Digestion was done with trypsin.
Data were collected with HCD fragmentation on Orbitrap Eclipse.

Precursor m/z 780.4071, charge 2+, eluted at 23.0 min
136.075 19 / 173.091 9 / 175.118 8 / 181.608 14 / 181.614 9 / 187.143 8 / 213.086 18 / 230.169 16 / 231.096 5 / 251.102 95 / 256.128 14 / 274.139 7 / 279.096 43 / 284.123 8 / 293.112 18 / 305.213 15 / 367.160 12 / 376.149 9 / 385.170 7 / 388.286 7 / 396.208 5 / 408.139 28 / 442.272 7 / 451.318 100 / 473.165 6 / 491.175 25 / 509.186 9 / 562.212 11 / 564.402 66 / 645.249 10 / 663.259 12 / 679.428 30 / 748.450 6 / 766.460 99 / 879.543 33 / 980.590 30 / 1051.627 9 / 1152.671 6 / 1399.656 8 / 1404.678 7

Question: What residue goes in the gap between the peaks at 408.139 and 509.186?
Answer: The spacing of 101.047 matches threonine (T), whose residue mass is 101.048.

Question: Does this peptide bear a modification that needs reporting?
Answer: Yes, it is modified: a TMTpro tag on K11.

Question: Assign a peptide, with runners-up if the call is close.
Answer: DYETATLSDIK[+304.2071]
Posterior probability: 0.99

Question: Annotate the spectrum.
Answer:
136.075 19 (immonium Y) / 173.091 9 (int. TA) / 175.118 8 (?) / 181.608 14 (?) / 181.614 9 (?) / 187.143 8 (?) / 213.086 18 (int. ET-H2O) / 230.169 16 (?) / 231.096 5 (int. ET) / 251.102 95 (a2) / 256.128 14 (int. TAT-H2O) / 274.139 7 (int. TAT) / 279.096 43 (b2) / 284.123 8 (?) / 293.112 18 (int. YE) / 305.213 15 (tag ion) / 367.160 12 (?) / 376.149 9 (?) / 385.170 7 (?) / 388.286 7 (?) / 396.208 5 (?) / 408.139 28 (b3) / 442.272 7 (?) / 451.318 100 (y1) / 473.165 6 (?) / 491.175 25 (b4-H2O) / 509.186 9 (b4) / 562.212 11 (b5-H2O) / 564.402 66 (y2) / 645.249 10 (?) / 663.259 12 (b6-H2O) / 679.428 30 (y3) / 748.450 6 (y4-H2O) / 766.460 99 (y4) / 879.543 33 (y5) / 980.590 30 (y6) / 1051.627 9 (y7) / 1152.671 6 (y8) / 1399.656 8 (?) / 1404.678 7 (?)

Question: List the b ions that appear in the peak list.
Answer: b2, b3 and b4.